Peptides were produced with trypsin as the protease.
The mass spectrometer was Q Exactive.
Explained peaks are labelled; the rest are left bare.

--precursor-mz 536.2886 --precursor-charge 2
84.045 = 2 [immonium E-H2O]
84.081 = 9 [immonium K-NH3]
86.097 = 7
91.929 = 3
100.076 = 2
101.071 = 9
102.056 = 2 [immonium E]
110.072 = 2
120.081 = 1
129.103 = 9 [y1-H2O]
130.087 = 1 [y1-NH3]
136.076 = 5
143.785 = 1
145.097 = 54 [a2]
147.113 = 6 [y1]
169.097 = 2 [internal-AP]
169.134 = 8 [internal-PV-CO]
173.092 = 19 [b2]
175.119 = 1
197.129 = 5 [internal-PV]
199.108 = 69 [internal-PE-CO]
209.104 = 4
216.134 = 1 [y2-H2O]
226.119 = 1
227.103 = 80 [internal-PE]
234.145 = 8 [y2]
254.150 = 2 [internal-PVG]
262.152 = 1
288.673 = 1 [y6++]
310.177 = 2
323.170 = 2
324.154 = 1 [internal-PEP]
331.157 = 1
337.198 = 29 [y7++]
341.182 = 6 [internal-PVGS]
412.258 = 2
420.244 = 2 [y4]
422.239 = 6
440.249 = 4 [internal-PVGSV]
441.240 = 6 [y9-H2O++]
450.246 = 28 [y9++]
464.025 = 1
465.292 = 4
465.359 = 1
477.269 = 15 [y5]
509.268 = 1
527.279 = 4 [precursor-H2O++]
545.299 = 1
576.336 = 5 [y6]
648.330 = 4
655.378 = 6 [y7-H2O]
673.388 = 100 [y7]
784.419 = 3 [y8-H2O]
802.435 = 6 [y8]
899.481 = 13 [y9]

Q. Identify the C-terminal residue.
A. Lysine, symbol K.

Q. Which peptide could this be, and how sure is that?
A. TAPEPVGSVSK, very strong

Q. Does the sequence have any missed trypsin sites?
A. No.

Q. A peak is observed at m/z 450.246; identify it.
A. m/z 450.246 is assigned as y9++, that is, the last 9 residues (PEPVGSVSK), charge 2+.